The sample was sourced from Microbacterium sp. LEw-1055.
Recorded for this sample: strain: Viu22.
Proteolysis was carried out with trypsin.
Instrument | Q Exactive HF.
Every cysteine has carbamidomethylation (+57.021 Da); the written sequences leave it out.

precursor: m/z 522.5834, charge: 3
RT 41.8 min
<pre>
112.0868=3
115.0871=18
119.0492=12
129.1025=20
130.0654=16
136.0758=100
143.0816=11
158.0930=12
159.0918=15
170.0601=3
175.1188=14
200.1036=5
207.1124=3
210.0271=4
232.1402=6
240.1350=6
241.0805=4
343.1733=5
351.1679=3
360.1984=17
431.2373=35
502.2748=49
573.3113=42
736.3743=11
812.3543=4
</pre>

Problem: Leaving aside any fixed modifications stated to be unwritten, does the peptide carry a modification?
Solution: Nope.

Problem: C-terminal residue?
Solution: Arginine, i.e. R.

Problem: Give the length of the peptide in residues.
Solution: 13 residues in total.

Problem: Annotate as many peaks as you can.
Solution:
175.1188: y1 +R
232.1402: y2 +G
360.1984: y3 +Q
431.2373: y4 +A
502.2748: y5 +A
573.3113: y6 +A
736.3743: y7 +Y
351.1679: b5 2+
158.0930: y1-NH3
343.1733: y3-NH3
240.1350: b2-H2O
812.3543: b6-H2O
115.0871: int AA-CO
143.0816: int AA
200.1036: int AQ
112.0868: imm(R-NH3)
136.0758: imm(Y)
159.0918: imm(W)

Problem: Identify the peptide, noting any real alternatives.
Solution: EKWEQEYAAAQGR (very high)